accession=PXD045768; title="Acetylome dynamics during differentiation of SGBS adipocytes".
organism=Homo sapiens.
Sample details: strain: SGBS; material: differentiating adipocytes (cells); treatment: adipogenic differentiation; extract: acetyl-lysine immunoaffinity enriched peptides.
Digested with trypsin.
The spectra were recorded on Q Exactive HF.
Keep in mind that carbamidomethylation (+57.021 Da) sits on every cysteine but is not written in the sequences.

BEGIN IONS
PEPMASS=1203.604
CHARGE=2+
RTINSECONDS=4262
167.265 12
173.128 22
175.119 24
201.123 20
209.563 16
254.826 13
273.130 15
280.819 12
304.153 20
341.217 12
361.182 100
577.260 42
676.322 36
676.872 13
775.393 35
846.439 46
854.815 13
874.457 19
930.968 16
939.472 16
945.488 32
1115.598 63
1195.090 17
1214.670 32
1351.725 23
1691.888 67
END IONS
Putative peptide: SIVDNWPENHVK[Acetyl]AVVVTDGER (99%)
Modified residues: acetylation on K12
Calculated mass: 2405.1975 Da
Explained intensity: 84%
Bond coverage: 13 of 20
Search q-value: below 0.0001
Neutral mass: 2405.193 Da
Residues whose order the peaks leave open: S1-I2, V3-N5, P7-N9, T17-D18, G19-E20
Peak assignments: a2 at 173.13, y1 at 175.12, b2 at 201.12, VK[Acetyl]A internal at 341.22, y3 at 361.18, y5 at 577.26, y6 at 676.32, y7 at 775.39, y15^2 at 846.44, y8 at 874.46, y16-NH3^2 at 930.97, y16^2 at 939.47, y9 at 945.49, y10 at 1115.60, parent-NH3^2 at 1195.09, y11 at 1214.67, y12 at 1351.73, y15 at 1691.89